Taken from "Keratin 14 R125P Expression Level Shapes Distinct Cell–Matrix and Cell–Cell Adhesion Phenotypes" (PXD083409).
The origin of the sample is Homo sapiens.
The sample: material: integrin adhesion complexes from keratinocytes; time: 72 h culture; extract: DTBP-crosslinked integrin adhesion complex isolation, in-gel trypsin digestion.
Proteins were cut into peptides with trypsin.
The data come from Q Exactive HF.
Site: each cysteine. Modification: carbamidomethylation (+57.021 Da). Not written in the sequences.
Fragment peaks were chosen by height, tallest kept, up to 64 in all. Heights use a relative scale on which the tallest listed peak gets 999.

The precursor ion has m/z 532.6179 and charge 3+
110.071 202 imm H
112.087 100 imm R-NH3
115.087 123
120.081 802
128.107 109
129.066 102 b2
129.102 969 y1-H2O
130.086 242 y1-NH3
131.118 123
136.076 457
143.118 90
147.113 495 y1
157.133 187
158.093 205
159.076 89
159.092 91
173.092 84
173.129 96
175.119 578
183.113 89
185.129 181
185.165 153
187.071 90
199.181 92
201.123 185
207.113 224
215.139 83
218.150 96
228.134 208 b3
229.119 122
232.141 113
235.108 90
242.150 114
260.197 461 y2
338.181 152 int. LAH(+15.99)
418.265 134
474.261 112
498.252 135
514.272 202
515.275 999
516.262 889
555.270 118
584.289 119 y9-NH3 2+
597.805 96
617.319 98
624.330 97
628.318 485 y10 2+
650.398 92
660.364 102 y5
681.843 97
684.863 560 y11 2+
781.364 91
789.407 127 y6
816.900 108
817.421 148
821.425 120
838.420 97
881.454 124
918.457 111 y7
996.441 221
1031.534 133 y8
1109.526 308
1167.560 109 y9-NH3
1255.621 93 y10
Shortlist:
1. AGVLAH(+15.99)LEEERDLK	medium
Measured neutral mass: 1594.832 Da